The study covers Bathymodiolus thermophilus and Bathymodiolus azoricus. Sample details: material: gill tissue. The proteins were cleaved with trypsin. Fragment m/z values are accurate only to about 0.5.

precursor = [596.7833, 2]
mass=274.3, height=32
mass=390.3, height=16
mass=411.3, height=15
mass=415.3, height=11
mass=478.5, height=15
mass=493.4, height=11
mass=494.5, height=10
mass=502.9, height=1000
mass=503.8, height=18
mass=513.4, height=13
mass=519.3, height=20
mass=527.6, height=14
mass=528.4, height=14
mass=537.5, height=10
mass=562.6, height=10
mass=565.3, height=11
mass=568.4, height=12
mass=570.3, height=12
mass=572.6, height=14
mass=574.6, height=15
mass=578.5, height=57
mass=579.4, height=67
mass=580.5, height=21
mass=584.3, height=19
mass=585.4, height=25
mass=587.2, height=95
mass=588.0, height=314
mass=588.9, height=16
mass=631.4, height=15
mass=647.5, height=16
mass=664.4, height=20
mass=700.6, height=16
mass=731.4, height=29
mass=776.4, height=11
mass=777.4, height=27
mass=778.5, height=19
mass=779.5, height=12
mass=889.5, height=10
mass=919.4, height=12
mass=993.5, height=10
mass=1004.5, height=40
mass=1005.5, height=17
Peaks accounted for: 274.3 is y2 +VR; 1004.5 is y8; 502.9 is y8^2; 588.0 is prec-H2O^2; 1005.5 is y8 13C
Suggested sequence: STPEFNQDVR (confidence 0.90)
Calculated monoisotopic mass: 1191.5520 Da | Mass error: +0.0 ppm | Matched intensity: 65% | Bonds covered: 2 of 9 | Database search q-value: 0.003 | Measured neutral mass: 1191.552 Da | Order not fixed by the main ion series: S1-T2, P3-D8, V9-R10